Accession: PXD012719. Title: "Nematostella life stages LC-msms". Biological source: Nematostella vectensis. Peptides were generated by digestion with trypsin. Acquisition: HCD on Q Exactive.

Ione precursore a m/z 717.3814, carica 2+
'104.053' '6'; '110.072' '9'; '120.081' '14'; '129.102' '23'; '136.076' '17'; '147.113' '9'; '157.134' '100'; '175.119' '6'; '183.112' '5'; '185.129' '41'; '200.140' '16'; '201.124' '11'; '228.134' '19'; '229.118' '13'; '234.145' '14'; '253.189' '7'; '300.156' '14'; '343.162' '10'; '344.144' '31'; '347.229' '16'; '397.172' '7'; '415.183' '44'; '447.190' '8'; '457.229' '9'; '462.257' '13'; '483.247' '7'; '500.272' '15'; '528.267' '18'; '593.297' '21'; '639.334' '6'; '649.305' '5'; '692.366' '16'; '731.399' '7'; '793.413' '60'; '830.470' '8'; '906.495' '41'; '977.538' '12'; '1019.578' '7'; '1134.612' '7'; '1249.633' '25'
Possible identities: {"AIDDLITVMDLSK": "firm"}
Formula: C62H108N14O22S
Theoretical neutral mass: 1432.7483 Da
Share of listed intensity explained: 80%
Bond coverage: 11 of 12
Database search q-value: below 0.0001
Protein's organism: Nematostella vectensis
Neutral mass: 1432.748 Da
Order taken from the database: A1-I2
Marked peaks:
mz,ion
147.113,y1
234.145,y2
347.229,y3
462.257,y4
593.297,y5
692.366,y6
793.413,y7
906.495,y8
1019.578,y9
1134.612,y10
1249.633,y11
185.129,b2
300.156,b3
415.183,b4
528.267,b5
129.102,y1-H2O
397.172,b4-H2O
157.134,a2
500.272,a5
183.112,int TV-H2O
201.124,int TV
229.118,int ID
344.144,int IDD
447.190,int TVMD
457.229,int IDDL
104.053,Imm-M